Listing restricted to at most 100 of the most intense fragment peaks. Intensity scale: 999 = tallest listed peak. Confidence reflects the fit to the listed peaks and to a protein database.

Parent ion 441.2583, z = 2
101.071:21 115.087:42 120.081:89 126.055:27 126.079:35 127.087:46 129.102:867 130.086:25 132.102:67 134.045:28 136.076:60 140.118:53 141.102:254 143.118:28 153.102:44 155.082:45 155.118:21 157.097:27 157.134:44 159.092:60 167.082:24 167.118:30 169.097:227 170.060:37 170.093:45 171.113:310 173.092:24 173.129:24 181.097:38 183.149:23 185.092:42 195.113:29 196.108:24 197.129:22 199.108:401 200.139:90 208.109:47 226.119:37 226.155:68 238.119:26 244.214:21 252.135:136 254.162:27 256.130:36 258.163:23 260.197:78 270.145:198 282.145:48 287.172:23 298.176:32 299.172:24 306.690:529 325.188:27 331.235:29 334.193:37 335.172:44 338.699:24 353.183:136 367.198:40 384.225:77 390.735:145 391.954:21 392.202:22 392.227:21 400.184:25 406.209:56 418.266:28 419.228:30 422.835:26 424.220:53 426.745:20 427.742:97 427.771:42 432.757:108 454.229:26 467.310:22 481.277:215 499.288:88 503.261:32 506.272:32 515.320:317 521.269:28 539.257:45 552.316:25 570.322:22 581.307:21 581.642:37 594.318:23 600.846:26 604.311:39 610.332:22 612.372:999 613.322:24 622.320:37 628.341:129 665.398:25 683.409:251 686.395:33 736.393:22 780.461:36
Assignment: TPAPPSAKL 99%
Error: +0.3 ppm | Intensity explained: 61% | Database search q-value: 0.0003 | Protein: CLOCK-interacting pacemaker (CIPC, Q9C0C6) | Position in protein: 214-222
Ions assigned: 612.372 is y6, 306.690 is y6++, 199.108 is b2, 515.320 is y5, 171.113 is a2, 141.102 is internal-PA-CO, 683.409 is y7, 169.097 is internal-PA, 481.277 is internal-PPSAK, 270.145 is b3, 390.735 is y8++, 353.183 is internal-APPS, 252.135 is b3-H2O, 200.139 is internal-AK, 260.197 is y2, 384.225 is internal-PSAK, 132.102 is y1, 282.145 is internal-PPS, 185.092 is internal-PS, 367.198 is b4, 604.311 is b7-H2O, 181.097 is b2-H2O, 622.320 is b7, 780.461 is y8, 256.130 is internal-PSA, 298.176 is y6-NH3++, 167.118 is internal-PP-CO, 331.235 is y3, 195.113 is internal-PP, 418.266 is y4, 521.269 is internal-PAPPSA, 157.097 is internal-PS-CO, 238.119 is internal-PSA-H2O, 665.398 is y7-H2O, 167.082 is internal-PS-H2O, 258.163 is y5++, 287.172 is internal-SAK

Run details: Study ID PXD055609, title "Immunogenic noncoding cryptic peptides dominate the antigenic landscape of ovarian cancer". The sample was taken from Homo sapiens. Recorded for this sample: clinical group: metastatic ovarian cancer; extract: HLA class I immunopeptidome. No protease digestion was performed before the peptides were measured. The measurements used Orbitrap Eclipse as the mass spectrometer and HCD for fragmentation.